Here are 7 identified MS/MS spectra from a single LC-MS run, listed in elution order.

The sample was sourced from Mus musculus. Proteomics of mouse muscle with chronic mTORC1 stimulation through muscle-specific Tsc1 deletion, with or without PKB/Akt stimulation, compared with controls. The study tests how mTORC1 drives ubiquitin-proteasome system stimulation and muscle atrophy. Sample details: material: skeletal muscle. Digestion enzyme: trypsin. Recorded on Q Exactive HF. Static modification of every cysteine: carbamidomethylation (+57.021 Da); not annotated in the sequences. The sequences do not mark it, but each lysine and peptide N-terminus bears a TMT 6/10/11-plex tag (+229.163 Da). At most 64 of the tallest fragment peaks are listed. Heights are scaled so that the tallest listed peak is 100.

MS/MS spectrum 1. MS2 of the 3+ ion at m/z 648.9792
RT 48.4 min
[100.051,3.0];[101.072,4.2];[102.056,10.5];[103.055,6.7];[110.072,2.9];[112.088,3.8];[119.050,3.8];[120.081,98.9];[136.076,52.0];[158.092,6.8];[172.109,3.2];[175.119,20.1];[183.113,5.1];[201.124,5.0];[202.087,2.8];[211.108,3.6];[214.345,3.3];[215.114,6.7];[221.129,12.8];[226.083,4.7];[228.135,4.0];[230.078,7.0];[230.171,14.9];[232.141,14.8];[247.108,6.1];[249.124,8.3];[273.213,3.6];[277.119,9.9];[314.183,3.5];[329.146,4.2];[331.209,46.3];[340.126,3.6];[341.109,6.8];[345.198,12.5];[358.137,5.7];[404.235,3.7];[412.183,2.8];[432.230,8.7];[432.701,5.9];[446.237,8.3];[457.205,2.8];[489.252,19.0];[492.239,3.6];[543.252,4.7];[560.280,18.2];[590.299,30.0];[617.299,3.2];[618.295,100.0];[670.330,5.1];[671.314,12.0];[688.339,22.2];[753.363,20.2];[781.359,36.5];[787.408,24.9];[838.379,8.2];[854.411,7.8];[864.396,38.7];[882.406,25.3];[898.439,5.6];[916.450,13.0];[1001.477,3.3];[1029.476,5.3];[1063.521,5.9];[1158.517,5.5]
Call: DSGEYTFEVQNDVGR, very high, 99%
Cleavages seen: 14 of 14 | From protein: Titin (Ttn, A2ASS6) | Precursor neutral mass: 1943.916 Da | Residues the ladder does not order: none
Peak assignments:
m/z 618.295: b4
m/z 120.081: immonium F
m/z 136.076: immonium Y
m/z 331.209: y3
m/z 864.396: b6-H2O
m/z 781.359: b5
m/z 590.299: a4
m/z 882.406: b6
m/z 787.408: y7
m/z 688.339: y6
m/z 753.363: a5
m/z 175.119: y1
m/z 489.252: b3
m/z 560.280: y5
m/z 230.171: tag ion
m/z 232.141: y2
m/z 916.450: y8
m/z 221.129: int TF-CO
m/z 345.198: b1
m/z 671.314: y6-NH3
m/z 102.056: immonium E
m/z 277.119: int FE
m/z 432.230: b2
m/z 446.237: y4
m/z 249.124: int TF
m/z 854.411: a6
m/z 230.078: int ND
m/z 158.092: y1-NH3
m/z 215.114: y2-NH3
m/z 1063.521: y9
m/z 358.137: int QND
m/z 898.439: y8-H2O
m/z 1158.517: b8
m/z 1029.476: b7
m/z 670.330: y6-H2O
m/z 543.252: y5-NH3
m/z 329.146: int NDV
m/z 101.072: immonium Q
m/z 228.135: int VQ
m/z 112.088: immonium R-NH3
m/z 404.235: a2
m/z 314.183: y3-NH3
m/z 1001.477: a7
m/z 457.205: int VQND

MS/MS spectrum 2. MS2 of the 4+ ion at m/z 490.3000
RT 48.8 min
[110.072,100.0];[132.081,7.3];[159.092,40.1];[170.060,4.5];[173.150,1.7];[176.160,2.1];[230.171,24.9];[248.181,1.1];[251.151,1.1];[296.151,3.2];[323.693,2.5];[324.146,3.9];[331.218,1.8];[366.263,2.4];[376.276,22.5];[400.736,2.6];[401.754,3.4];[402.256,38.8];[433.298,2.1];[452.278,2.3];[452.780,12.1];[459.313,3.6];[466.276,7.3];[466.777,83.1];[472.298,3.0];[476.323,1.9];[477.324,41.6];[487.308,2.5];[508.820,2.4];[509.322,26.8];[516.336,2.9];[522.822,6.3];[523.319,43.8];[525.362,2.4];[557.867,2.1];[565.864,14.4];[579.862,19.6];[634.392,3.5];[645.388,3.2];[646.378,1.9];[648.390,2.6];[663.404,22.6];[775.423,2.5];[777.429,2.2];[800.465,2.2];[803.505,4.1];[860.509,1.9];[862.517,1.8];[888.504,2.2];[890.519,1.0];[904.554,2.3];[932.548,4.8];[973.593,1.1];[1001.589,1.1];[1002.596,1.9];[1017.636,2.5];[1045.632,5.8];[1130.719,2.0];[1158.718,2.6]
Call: TKDELLHWTK, very high, 99%
Cleavages seen: 8 of 9 | From protein: Titin (Ttn, A2ASS6) | Precursor neutral mass: 1957.171 Da | Residues the ladder does not order: K2-D3
Peak assignments:
m/z 110.072: immonium H
m/z 466.777: b4++
m/z 523.319: b5++
m/z 477.324: y2
m/z 159.092: immonium W
m/z 402.256: b3++
m/z 230.171: tag ion
m/z 663.404: y3
m/z 376.276: y1
m/z 579.862: b6++
m/z 1045.632: b5
m/z 932.548: b4
m/z 803.505: b3
m/z 324.146: int HW
m/z 459.313: y2-H2O
m/z 296.151: int HW-CO
m/z 645.388: y3-H2O
m/z 1158.718: b6
m/z 648.390: b7++
m/z 400.736: y4++
m/z 323.693: y3-NH3++
m/z 1017.636: a5
m/z 904.554: a4
m/z 800.465: y4
m/z 1130.719: a6
m/z 646.378: y3-NH3
m/z 331.218: b1
m/z 251.151: int LH

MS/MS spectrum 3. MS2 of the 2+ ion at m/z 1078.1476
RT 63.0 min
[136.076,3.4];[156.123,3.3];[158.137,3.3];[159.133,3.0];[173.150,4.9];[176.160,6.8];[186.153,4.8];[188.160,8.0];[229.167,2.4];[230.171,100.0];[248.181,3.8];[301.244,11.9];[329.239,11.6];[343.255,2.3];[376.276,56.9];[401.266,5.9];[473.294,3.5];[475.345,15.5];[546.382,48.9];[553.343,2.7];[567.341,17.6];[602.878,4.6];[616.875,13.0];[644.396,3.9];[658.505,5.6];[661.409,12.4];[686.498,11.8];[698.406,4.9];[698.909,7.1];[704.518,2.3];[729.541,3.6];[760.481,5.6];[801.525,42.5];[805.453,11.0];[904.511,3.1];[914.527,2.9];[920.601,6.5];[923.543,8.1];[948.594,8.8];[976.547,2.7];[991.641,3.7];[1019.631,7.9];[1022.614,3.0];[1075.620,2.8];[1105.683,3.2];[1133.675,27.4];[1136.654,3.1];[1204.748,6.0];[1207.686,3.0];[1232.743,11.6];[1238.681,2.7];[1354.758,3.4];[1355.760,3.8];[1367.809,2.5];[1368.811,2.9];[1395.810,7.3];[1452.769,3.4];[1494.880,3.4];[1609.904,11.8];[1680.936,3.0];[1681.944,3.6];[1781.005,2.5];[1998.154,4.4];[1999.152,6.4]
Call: VKDFANVYVDAVK, very high, 99%
Cleavages seen: 12 of 12 | From protein: Apolipoprotein A-I (Apoa1, Q00623) | Precursor neutral mass: 2154.281 Da | Residues the ladder does not order: none
Peak assignments:
m/z 230.171: tag ion
m/z 376.276: y1
m/z 546.382: y3
m/z 801.525: b3
m/z 1133.675: b6
m/z 567.341: b6++
m/z 475.345: y2
m/z 616.875: b7++
m/z 661.409: y4
m/z 301.244: a1
m/z 686.498: b2
m/z 1609.904: b10
m/z 329.239: b1
m/z 1232.743: b7
m/z 805.453: b10++
m/z 948.594: b4
m/z 923.543: y6
m/z 1019.631: b5
m/z 1395.810: b8
m/z 698.909: b8++ iso1
m/z 920.601: a4
m/z 1204.748: a7
m/z 658.505: a2
m/z 760.481: y5
m/z 698.406: b8++
m/z 1355.760: y10 iso1
m/z 991.641: a5
m/z 1681.944: b11 iso1
m/z 473.294: int KD
m/z 136.076: immonium Y
m/z 1354.758: y10
m/z 1494.880: b9
m/z 1452.769: y11-NH3
m/z 1105.683: a6
m/z 1136.654: y8
m/z 1207.686: y9
m/z 1680.936: b11
m/z 1022.614: y7
m/z 1368.811: a8 iso1
m/z 1367.809: a8

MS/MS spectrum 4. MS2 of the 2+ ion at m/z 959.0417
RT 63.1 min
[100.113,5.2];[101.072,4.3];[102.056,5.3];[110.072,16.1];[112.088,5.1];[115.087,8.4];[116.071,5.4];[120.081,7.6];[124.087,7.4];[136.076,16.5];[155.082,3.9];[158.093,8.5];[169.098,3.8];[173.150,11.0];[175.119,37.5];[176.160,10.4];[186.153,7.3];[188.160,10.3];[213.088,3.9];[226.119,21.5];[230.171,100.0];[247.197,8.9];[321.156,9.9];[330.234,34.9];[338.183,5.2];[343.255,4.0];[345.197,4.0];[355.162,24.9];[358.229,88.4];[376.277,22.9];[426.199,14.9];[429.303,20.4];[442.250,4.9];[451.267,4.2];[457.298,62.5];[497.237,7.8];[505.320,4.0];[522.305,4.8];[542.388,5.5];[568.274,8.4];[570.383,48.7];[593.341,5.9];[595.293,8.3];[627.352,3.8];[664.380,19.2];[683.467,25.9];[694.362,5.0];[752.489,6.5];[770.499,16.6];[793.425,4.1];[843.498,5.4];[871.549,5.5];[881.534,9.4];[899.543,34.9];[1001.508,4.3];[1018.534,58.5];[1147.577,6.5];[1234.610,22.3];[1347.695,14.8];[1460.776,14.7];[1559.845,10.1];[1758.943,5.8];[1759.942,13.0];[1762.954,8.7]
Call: QVLLSEPQEAAALYR, very high, 99%
Cleavages seen: 13 of 14 | From protein: Acylamino-acid-releasing enzyme (Apeh, Q8R146) | Precursor neutral mass: 1916.069 Da | Residues the ladder does not order: P7-Q8
Peak assignments:
m/z 230.171: tag ion
m/z 358.229: b1
m/z 457.298: b2
m/z 1018.534: y9
m/z 570.383: b3
m/z 175.119: y1
m/z 899.543: b6
m/z 330.234: a1
m/z 683.467: b4
m/z 355.162: int EPQ
m/z 1234.610: y11
m/z 226.119: int PQ
m/z 429.303: a2
m/z 664.380: y6
m/z 770.499: b5
m/z 136.076: immonium Y
m/z 426.199: int PQEA
m/z 1347.695: y12
m/z 1460.776: y13
m/z 1559.845: y14
m/z 321.156: y2-NH3
m/z 881.534: b6-H2O
m/z 158.093: y1-NH3
m/z 568.274: int PQEAAA
m/z 497.237: int PQEAA
m/z 752.489: b5-H2O
m/z 1147.577: y10
m/z 593.341: y5
m/z 542.388: a3
m/z 871.549: a6
m/z 102.056: immonium E
m/z 338.183: y2
m/z 112.088: immonium R-NH3
m/z 522.305: y4
m/z 101.072: immonium Q
m/z 1001.508: y9-NH3
m/z 451.267: y3
m/z 793.425: y7

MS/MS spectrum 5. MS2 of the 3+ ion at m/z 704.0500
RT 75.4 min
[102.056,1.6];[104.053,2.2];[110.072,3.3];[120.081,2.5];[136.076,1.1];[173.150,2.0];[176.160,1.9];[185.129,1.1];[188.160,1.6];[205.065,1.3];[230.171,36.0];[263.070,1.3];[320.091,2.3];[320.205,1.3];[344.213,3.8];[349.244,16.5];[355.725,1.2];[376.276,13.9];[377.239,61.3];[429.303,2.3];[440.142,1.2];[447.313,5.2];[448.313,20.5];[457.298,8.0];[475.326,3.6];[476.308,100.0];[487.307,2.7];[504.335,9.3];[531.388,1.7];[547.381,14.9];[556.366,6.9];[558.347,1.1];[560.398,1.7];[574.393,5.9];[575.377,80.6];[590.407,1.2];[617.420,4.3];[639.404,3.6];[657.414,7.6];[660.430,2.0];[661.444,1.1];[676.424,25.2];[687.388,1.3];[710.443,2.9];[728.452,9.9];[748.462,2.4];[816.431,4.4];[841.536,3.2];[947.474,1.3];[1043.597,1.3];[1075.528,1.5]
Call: NLVTALSDM(ox)GDMLQK, high, 95%
Cleavages seen: 11 of 14 | From protein: Collagen alpha-1(XV) chain (Col15a1, O35206) | Precursor neutral mass: 2109.128 Da | Residues the ladder does not order: S7-D8, M9-D11
Peak assignments:
m/z 230.171: tag ion
m/z 376.276: y1
m/z 728.452: b5
m/z 504.335: y2
m/z 457.298: b2
m/z 657.414: b4
m/z 556.366: b3
m/z 617.420: y3
m/z 344.213: b1
m/z 639.404: b4-H2O
m/z 841.536: b6
m/z 710.443: b5-H2O
m/z 487.307: y2-NH3
m/z 748.462: y4
m/z 429.303: a2
m/z 104.053: immonium M
m/z 1043.597: b8
Apparently also in the isolation window: NLTEEM(ox)AGLDETIAK, charge 3, m/z 703.71; its peaks: y2 447.313, b3 558.347, y3 560.398, y4 661.444, b4 687.388, b5 816.431

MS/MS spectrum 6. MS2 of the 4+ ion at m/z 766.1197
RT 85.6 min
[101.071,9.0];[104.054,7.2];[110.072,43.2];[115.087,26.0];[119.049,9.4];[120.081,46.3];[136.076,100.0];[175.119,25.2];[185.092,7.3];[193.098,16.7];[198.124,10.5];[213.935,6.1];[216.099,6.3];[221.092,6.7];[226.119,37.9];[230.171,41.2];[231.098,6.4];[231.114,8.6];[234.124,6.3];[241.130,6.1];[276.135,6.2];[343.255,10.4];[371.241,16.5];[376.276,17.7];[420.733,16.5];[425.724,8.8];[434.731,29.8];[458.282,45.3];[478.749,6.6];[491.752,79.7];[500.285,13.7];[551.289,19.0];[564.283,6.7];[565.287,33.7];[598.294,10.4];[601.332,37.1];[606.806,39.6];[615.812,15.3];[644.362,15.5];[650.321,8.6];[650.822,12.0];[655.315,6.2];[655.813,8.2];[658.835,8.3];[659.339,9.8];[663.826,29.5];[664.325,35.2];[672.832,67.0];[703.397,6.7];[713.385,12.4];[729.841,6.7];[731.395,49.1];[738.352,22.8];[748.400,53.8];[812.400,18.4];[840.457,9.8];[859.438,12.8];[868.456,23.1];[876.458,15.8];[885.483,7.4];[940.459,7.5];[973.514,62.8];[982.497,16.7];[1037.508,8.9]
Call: LDWSHNFTNMLGYTDPQFTELM(ox)R, very high, 99%
Cleavages seen: 15 of 22 | Precursor neutral mass: 3060.450 Da | Residues the ladder does not order: L11-D15, F18-T19, E20-M22
Peak assignments:
m/z 136.076: immonium Y
m/z 491.752: b6++
m/z 672.832: b9++
m/z 973.514: y8-CH4SO
m/z 748.400: y6-CH4SO
m/z 731.395: b4
m/z 120.081: immonium F
m/z 458.282: b2
m/z 110.072: immonium H
m/z 230.171: tag ion
m/z 606.806: b8-H2O++
m/z 226.119: int PQ
m/z 601.332: y5-CH4SO
m/z 664.325: b9-NH3++
m/z 565.287: b7++
m/z 434.731: b5++
m/z 663.826: b9-H2O++
m/z 175.119: y1
m/z 868.456: b5
m/z 738.352: b10++
m/z 812.400: y6
m/z 982.497: b6
m/z 193.098: int GY-CO
m/z 371.241: y3-CH4SO
m/z 876.458: y7-CH4SO
m/z 644.362: b3
m/z 615.812: b8++
m/z 500.285: y4-CH4SO
m/z 713.385: b4-H2O
m/z 198.124: int PQ-CO
m/z 343.255: b1
m/z 840.457: a5
m/z 101.071: immonium Q
m/z 1037.508: y8
m/z 425.724: b5-H2O++
m/z 940.459: y7
m/z 104.054: immonium M
m/z 564.283: y4
m/z 703.397: a4
m/z 729.841: b10-NH3++
m/z 221.092: int GY
m/z 231.098: int TE
m/z 216.099: int TN
m/z 276.135: int QF

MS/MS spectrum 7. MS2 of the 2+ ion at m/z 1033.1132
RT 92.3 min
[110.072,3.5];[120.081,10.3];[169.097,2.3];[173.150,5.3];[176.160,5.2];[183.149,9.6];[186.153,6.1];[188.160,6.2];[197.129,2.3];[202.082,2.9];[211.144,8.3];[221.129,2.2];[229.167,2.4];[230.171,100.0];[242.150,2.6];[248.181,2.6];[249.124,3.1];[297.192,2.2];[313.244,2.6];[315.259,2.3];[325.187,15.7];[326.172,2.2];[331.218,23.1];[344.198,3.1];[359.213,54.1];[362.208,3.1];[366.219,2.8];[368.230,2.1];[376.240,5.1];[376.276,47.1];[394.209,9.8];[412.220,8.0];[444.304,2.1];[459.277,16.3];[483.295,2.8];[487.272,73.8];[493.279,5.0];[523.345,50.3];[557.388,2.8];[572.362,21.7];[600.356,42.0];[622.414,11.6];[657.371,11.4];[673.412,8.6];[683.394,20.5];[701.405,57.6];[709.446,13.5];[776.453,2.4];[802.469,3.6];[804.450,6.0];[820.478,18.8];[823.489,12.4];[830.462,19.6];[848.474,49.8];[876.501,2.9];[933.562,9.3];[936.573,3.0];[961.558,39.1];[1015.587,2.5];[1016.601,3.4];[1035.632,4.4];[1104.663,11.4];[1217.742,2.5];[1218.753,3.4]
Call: EQLTFLAPLNSVFK, very high, 99%
Cleavages seen: 12 of 13 | From protein: Transforming growth factor-beta-induced protein ig-h3 (Tgfbi, P82198) | Precursor neutral mass: 2064.212 Da | Residues the ladder does not order: A7-P8
Peak assignments:
m/z 230.171: tag ion
m/z 487.272: b2
m/z 701.405: b4
m/z 359.213: b1
m/z 523.345: y2
m/z 848.474: b5
m/z 376.276: y1
m/z 600.356: b3
m/z 961.558: b6
m/z 331.218: a1
m/z 572.362: a3
m/z 683.394: b4-H2O
m/z 830.462: b5-H2O
m/z 820.478: a5
m/z 459.277: a2
m/z 325.187: int PLN
m/z 709.446: y4
m/z 823.489: y5
m/z 622.414: y3
m/z 1104.663: y8
m/z 120.081: immonium F
m/z 183.149: int PL-CO
m/z 933.562: a6
m/z 673.412: a4
m/z 211.144: int PL
m/z 412.220: int PLNS
m/z 1218.753: y9 iso1
m/z 1016.601: y7-NH3
m/z 249.124: int TF
m/z 344.198: int LTF-H2O
m/z 362.208: int LTF
m/z 936.573: y6
m/z 202.082: int NS
m/z 242.150: int QL
m/z 1217.742: y9
m/z 169.097: int AP
m/z 221.129: int TF-CO